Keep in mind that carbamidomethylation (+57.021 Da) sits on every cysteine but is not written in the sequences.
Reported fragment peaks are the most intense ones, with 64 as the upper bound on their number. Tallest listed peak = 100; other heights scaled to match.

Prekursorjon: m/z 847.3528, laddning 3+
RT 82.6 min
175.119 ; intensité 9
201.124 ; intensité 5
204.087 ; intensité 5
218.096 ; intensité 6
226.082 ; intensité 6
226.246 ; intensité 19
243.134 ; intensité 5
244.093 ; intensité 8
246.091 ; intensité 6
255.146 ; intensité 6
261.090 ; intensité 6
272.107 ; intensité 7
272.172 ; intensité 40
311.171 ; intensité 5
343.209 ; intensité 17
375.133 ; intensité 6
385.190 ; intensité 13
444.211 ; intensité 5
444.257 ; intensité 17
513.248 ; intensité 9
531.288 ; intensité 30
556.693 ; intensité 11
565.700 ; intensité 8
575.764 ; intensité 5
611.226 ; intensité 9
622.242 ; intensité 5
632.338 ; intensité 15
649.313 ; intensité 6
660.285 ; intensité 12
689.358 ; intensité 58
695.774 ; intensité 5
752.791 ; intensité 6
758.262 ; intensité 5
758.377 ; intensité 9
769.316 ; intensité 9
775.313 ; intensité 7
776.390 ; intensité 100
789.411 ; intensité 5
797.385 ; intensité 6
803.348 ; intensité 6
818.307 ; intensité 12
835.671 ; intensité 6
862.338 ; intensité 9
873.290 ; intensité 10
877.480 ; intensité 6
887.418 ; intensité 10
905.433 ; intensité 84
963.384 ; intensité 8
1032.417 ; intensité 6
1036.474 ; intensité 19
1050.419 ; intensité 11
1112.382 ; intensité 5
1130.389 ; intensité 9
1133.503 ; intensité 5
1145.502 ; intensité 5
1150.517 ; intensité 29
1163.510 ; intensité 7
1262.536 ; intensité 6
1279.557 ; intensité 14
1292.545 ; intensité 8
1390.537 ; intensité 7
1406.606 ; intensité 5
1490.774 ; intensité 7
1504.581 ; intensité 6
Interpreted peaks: {"175.119": "y1", "272.172": "y2", "343.209": "y3", "444.257": "y4", "531.288": "y5", "632.338": "y6", "689.358": "y7", "776.390": "y8", "905.433": "y9", "1036.474": "y10", "1150.517": "y11", "575.764": "y11^2", "1279.557": "y12", "611.226": "b5", "758.262": "b6", "873.290": "b7", "1390.537": "b12", "1504.581": "b13", "255.146": "y2-NH3", "758.377": "y8-H2O", "887.418": "y9-H2O", "444.211": "y9-H2O^2", "1262.536": "y12-NH3", "272.107": "b3-H3PO4", "385.190": "b4-H3PO4", "513.248": "b5-H3PO4", "660.285": "b6-H3PO4", "775.313": "b7-H3PO4", "862.338": "b8-H3PO4", "963.384": "b9-H3PO4", "1050.419": "b10-H3PO4", "1130.389": "b10-H2O", "1163.510": "b11-H3PO4", "1292.545": "b12-H3PO4", "1406.606": "b13-H3PO4", "201.124": "SL internal", "218.096": "NM-CO internal", "226.082": "EN-H2O internal", "243.134": "LE internal", "244.093": "EN internal", "246.091": "NM internal", "261.090": "ME internal", "375.133": "ENM internal"}
Best hit: AMS[+79.9663]LQM[+15.9949]DSTSLENMESGTSTAPR [99%]
Formula: C96H163N28O44PS3; Explained intensity: 82%; Precursor neutral mass: 2539.037 Da

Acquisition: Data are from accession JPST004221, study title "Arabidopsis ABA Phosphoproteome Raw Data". Sample: Arabidopsis thaliana. Sample conditions: strain: Col-0; genotype: wild type; material: root; treatment: abscisic acid (ABA); dose: 50 µM; time: 0 min; extract: phosphopeptide enrichment (HAMMOC). For digestion, trypsin was used. Fragment spectra were generated by HCD and measured on Q Exactive.